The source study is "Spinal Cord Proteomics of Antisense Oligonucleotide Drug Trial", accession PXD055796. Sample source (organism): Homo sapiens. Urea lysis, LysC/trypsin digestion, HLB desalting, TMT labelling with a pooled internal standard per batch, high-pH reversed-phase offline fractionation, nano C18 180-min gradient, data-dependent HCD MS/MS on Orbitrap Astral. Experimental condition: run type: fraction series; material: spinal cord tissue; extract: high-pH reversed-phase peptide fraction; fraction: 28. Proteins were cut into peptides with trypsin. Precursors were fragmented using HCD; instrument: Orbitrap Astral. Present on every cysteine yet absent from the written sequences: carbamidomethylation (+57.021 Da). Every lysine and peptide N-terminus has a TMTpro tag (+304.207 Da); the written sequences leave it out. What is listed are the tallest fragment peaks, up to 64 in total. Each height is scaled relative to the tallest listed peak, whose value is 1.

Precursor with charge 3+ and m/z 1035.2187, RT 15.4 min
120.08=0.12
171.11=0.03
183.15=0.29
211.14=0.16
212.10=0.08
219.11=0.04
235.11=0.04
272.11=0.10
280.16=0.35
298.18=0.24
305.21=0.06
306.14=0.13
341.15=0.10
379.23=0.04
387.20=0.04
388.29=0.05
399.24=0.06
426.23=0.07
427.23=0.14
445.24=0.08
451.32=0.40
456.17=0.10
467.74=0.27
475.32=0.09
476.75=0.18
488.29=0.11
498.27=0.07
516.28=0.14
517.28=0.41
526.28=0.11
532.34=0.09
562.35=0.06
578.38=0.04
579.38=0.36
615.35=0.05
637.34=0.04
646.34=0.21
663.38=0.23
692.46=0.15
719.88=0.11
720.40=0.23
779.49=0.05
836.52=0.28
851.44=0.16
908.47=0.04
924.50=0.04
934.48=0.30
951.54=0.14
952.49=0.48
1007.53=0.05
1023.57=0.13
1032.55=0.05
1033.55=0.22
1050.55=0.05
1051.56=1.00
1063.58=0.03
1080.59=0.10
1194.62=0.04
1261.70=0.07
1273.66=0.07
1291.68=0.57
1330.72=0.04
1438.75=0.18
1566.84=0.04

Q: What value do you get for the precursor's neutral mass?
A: 3102.634 Da [(m/z − 1.00728) × 3].

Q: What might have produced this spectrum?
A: GIGMGMTVPISFAVFPNEDGSLQK
Est. probability: 99%

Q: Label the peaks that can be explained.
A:
imm(F): 120.08
internal-IG: 171.11
internal-PI-CO: 183.15
internal-PI: 211.14
internal-PN: 212.10
internal-FA: 219.11
internal-SF: 235.11
internal-TVP-H2O: 280.16
internal-TVP: 298.18
tag ion: 305.21
internal-SFA: 306.14
internal-PNE: 341.15
internal-PISF: 445.24
y1: 451.32
internal-PNED: 456.17
b2: 475.32
internal-PISFA: 516.28
b3: 532.34
y2-NH3: 562.35
y2: 579.38
internal-PISFAV: 615.35
y9-H2O++: 637.34
y9++: 646.34
b4: 663.38
y3: 692.46
y10++: 719.88
b5: 720.40
y4: 779.49
y5: 836.52
b6: 851.44
a7: 924.50
b7-H2O: 934.48
y6: 951.54
b7: 952.49
a8: 1023.57
b8-H2O: 1033.55
b8: 1051.56
y7: 1080.59
y8: 1194.62
b10: 1261.70
y9-H2O: 1273.66
y9: 1291.68
b11-H2O: 1330.72
y10: 1438.75
b13: 1566.84

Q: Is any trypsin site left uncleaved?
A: None.